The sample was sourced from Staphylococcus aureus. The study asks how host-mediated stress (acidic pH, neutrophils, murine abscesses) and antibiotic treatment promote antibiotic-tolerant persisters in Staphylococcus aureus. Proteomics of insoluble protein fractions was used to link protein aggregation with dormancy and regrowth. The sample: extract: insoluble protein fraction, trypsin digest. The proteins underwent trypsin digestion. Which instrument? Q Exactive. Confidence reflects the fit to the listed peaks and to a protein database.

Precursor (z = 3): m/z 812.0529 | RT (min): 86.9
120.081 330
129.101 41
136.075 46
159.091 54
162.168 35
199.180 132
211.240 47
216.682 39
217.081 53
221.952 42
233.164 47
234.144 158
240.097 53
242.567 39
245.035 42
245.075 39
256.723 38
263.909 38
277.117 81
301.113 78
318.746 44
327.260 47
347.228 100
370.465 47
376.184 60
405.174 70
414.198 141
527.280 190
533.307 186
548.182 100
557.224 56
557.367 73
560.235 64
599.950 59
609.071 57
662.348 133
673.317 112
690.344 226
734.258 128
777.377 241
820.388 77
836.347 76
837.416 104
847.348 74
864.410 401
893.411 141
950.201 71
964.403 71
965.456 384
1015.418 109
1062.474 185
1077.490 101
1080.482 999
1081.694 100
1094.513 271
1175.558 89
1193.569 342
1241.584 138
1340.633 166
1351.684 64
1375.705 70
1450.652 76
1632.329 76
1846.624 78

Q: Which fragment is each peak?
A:
ion	m/z
y2 +SK	234.144
y3 +I	347.228
y4 +W	533.307
y5 +E	662.348
y6 +D	777.377
y7 +S	864.410
y8 +T	965.456
y9 +D	1080.482
y10 +L	1193.569
y11 +F	1340.633
b5	527.280
b6 +Y	690.344
b7 +F	837.416
b9 +EQ	1094.513
b10 +F	1241.584
y1-18	129.101
y9-18	1062.474
y10-18	1175.558
b6-17	673.317
b7-17	820.388
b9-17	1077.490
a2	199.180
DT internal	217.081
DE internal	245.075
FE internal	277.117
DNA internal	301.113
FLD internal	376.184
FEQ internal	405.174
IDNA internal	414.198
Imm-F	120.081
Imm-Y	136.075
Imm-W	159.091

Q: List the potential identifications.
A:
#1 IIDNAYFEQFLDTSDEWISK - firm

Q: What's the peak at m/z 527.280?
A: Assignment for m/z 527.280: b5, i.e. the first 5 residues (IIDNA), charge 1+.

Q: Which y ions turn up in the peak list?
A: y2, y3, y4, y5, y6, y7, y8, y9, y10 and y11.